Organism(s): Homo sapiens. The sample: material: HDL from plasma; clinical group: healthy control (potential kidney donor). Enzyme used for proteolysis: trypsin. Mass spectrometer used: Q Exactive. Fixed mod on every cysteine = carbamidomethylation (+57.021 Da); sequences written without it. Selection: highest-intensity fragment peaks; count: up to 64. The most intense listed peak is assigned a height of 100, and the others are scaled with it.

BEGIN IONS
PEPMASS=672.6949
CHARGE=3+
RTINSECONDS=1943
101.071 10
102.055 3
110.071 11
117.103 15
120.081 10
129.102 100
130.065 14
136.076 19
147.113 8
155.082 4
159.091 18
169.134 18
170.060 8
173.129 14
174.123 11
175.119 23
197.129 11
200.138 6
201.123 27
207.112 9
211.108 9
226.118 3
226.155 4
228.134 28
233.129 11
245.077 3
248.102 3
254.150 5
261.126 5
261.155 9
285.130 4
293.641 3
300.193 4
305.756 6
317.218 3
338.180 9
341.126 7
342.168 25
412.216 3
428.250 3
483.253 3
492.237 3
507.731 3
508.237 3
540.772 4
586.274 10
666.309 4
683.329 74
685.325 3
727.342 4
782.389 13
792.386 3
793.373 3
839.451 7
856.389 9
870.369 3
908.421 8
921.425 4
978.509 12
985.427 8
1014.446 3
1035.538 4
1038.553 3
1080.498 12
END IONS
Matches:
1) TVVQPSVGAAAGPVVPPCPGR [very high]
PTMs: only the fixed ones
Molecular formula: C88H146N26O26S
Calculated monoisotopic mass: 2015.0622 Da
Intensity explained: 40%
Cleavages seen: 9 of 20
Source protein: Alpha-2-HS-glycoprotein (AHSG, P02765)
Position in protein: 341-361
Protein's organism: Homo sapiens
Residues whose order the peaks leave open: T1-V2, P5-A11, P13-V14, P17-G20
Peak assignments: imm Q = 101.071; a2 = 173.129; y1 = 175.119; b2 = 201.123; internal AGP = 226.118; internal VGA = 228.134; internal GPV = 254.150; y5-NH3²⁺ = 285.130; y5²⁺ = 293.641; b3 = 300.193; y6²⁺ = 342.168; internal VQPS = 412.216; b4 = 428.250; internal PSVGAA = 483.253; y5 = 586.274; y6-NH3 = 666.309; y6 = 683.329; y7 = 782.389; y9 = 978.509; y10 = 1035.538; b12 = 1038.553